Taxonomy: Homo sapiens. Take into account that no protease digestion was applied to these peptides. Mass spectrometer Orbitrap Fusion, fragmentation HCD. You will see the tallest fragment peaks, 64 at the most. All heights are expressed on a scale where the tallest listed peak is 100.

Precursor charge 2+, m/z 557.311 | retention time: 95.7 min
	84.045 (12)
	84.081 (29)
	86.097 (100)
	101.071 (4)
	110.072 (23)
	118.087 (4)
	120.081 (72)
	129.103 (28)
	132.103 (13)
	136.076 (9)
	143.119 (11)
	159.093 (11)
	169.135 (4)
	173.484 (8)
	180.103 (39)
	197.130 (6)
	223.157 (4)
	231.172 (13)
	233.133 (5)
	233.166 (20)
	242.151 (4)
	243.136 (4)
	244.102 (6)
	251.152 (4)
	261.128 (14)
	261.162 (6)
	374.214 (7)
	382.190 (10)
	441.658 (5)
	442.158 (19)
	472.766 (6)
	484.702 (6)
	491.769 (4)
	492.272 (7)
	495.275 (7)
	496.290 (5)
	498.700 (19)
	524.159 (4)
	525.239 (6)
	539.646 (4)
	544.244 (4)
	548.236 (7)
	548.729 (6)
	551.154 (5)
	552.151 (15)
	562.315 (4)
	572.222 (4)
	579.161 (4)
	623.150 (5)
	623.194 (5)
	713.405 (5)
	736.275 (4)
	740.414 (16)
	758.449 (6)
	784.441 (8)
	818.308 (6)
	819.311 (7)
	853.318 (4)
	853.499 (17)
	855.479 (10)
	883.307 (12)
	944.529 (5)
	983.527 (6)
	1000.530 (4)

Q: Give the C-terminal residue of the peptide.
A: Leucine or isoleucine, i.e. L/I.

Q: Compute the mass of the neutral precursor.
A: 1112.607 Da, where the mass equals 2 times (m/z − 1.00728).

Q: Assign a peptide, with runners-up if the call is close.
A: IM[Oxidation]LPFHINI
How sure: secure, 99%
Competing matches: none

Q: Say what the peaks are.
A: [(86.097, "immonium L/I"), (110.072, "immonium H"), (120.081, "immonium F"), (132.103, "y1"), (197.130, "b2-CH4SO"), (233.133, "a2"), (261.128, "b2"), (374.214, "b3"), (382.190, "int PFH"), (491.769, "b8²⁺"), (495.275, "int LPFH"), (496.290, "y4"), (740.414, "y6"), (853.499, "y7"), (1000.530, "y8")]

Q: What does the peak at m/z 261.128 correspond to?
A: m/z 261.128 corresponds to b2, i.e. the first 2 residues (IM), charge 1+.